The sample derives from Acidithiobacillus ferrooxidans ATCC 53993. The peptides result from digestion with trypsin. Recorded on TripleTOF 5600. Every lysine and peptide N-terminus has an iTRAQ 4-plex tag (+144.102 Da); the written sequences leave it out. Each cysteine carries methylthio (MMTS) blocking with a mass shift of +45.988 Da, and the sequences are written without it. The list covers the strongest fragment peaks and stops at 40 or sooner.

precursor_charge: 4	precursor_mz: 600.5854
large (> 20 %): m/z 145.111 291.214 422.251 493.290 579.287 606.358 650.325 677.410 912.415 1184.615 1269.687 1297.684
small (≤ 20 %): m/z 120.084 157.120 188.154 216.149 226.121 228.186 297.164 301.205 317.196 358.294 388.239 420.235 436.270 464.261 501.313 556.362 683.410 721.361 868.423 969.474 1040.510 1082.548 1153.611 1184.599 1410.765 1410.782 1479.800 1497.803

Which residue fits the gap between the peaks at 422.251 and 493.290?
The separation is 71.039, consistent with alanine (A) at residue mass 71.037.

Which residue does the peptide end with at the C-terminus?
Lysine, i.e. K.

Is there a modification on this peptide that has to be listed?
Negative.

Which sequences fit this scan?
ATFDAFDKLISPQAIAMK
Confidence in the match: firm

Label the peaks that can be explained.
| m/z | ion |
|---|---|
| 188.154 | a1 |
| 216.149 | b1 |
| 291.214 | y1 |
| 317.196 | b2 |
| 422.251 | y2 |
| 436.270 | a3 |
| 464.261 | b3 |
| 493.290 | y3 |
| 501.313 | int(DKL) |
| 579.287 | b4 |
| 650.325 | b5 |
| 677.410 | y5 |
| 912.415 | b7 |
| 1184.615 | b8 |
| 1297.684 | b9 |
| 1410.782 | b10 |
| 1479.800 | b11-H2O |
| 1497.803 | b11 |

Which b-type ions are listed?
b1, b2, b3, b4, b5, b7, b8, b9, b10 and b11.

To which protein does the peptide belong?
Small ribosomal subunit protein uS5 (rpsE, B5ELZ6), residues 143 to 160.

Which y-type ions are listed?
y1, y2, y3 and y5.

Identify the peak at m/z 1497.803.
m/z: 1497.803 | Ion: b11 | Description: the first 11 residues (ATFDAFDKLIS), charge 1+